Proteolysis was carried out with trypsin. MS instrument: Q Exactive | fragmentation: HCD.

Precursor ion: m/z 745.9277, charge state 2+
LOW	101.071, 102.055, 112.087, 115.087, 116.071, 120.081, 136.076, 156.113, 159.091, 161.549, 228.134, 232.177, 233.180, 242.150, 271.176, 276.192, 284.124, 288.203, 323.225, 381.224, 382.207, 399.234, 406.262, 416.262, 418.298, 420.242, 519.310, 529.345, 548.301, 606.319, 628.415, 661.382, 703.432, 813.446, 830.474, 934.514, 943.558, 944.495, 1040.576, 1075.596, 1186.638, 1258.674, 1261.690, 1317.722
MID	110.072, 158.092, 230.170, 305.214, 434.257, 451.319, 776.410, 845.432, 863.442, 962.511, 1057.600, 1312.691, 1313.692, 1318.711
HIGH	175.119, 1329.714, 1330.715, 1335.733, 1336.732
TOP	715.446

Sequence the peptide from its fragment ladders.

At charge 2+, a precursor m/z of 745.9277 gives a neutral mass of 1489.841 Da.

y ladder, starting at 19.018 for water plus a proton, read from the C-terminus:
y1 175.119: +156.101 = R
y2 288.203: +113.084 = L/I
y3 416.262: +128.059 = Q
y4 529.345: +113.083 = L/I
y5 628.415: +99.070 = V
y6 715.446: +87.031 = S
y7 830.474: +115.028 = D
y8 943.558: +113.084 = L/I
y9 1057.600: +114.042 = N
Whole peptide (MH+) minus the last y ion: 433.25 = E with the terminal +304.21

b series, read from the N-terminus, beginning at a proton (1.007):
b1 434.257: +433.250 = E with the terminal +304.21
b2 548.301: +114.044 = N
b3 661.382: +113.081 = L/I
b4 776.410: +115.028 = D
b5 863.442: +87.032 = S
b6 962.511: +99.069 = V
b7 1075.596: +113.085 = L/I
Subtract the last b ion from the whole peptide (MH+, less water): 397.24 = a stretch that the mass alone does not identify

Match = [+304.2071]-ENLDSVIQIR, mass (calc.) = 1489.842 Da. The mass differences alone cannot distinguish L from I.

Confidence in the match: 99%
Identified fragments:
175.119  y1
288.203  y2
416.262  y3
529.345  y4
628.415  y5
715.446  y6
830.474  y7
943.558  y8
1057.600  y9
434.257  b1
548.301  b2
661.382  b3
776.410  b4
863.442  b5
962.511  b6
1075.596  b7
158.092  y1-NH3
271.176  y2-NH3
399.234  y3-NH3
813.446  y7-NH3
1040.576  y9-NH3
845.432  b5-H2O
944.495  b6-H2O
1186.638  b8-NH3
406.262  a1
934.514  a6
228.134  internal NL
242.150  internal IQ
101.071  imm. Q
102.055  imm. E
112.087  imm. R-NH3
305.214  tag ion